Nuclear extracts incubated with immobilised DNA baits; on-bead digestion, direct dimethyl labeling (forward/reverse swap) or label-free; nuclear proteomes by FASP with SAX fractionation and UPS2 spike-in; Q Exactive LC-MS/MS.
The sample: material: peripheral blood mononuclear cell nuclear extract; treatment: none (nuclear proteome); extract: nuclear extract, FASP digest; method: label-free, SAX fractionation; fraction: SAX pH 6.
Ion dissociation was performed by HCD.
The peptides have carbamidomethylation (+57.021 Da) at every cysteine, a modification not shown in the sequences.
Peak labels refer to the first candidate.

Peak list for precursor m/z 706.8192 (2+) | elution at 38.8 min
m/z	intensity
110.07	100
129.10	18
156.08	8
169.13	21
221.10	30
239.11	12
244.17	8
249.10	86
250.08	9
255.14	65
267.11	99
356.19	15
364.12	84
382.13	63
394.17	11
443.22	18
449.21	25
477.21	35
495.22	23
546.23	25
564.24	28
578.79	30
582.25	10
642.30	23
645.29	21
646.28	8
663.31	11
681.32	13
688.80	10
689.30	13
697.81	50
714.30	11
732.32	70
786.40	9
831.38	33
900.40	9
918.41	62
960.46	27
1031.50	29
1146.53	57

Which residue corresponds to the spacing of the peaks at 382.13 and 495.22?
Difference 113.09, in line with leucine or isoleucine (L/I) (residue mass 113.08).

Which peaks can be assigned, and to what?
y2 at 255.14, y3 at 356.19, y4 at 443.22, y6 at 645.29, y7 at 732.32, y8 at 831.38, y9 at 918.41, y10 at 1031.50, y11 at 1146.53, y12++ at 642.30, b2 at 267.11, b3 at 382.13, b4 at 495.22, b5 at 582.25, b6 at 681.32, y7-H2O at 714.30, y9-H2O at 900.40, b2-H2O at 249.10, b3-H2O at 364.12, b4-H2O at 477.21, b5-H2O at 564.24, b6-H2O at 663.31, a2 at 239.11, p-H2O++ at 697.81, imm(H) at 110.07

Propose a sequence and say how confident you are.
  EHDLSVSSDSTHV: very strong